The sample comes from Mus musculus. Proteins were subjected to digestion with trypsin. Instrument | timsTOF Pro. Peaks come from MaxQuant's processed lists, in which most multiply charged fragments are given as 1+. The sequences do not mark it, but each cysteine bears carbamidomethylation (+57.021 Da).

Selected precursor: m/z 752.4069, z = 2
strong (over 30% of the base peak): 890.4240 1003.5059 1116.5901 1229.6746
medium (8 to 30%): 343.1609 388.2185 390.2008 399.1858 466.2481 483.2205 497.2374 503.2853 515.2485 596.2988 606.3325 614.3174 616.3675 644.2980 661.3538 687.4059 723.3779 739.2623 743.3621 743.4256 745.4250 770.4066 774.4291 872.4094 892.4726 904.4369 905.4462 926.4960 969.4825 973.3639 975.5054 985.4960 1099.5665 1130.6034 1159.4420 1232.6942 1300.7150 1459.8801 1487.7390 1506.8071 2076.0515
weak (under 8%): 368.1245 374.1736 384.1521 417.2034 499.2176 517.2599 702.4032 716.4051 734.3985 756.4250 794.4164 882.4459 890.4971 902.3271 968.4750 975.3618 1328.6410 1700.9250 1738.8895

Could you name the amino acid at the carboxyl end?
It is asparagine (N).

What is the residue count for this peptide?
It has 14 residues.

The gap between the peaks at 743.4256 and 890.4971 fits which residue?
Subtraction gives 147.0715, which matches the residue mass of phenylalanine (F) (147.0684).

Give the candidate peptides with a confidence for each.
* VDQGTLFELILAAN 0.99

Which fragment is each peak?
388.2185 is y4+ | 743.4256 is y7+ | 890.4971 is y8+ | 343.1609 is b3+ | 614.3174 is b6+ | 890.4240 is b8+ | 1003.5059 is b9+ | 1116.5901 is b10+ | 1229.6746 is b11+ | 1300.7150 is b12+ | 483.2205 is b5-H2O+ | 596.2988 is b6-H2O+ | 872.4094 is b8-H2O+ | 985.4960 is b9-H2O+ | 1099.5665 is b10-NH3+ | 390.2008 is internal LFE | 503.2853 is internal LFEL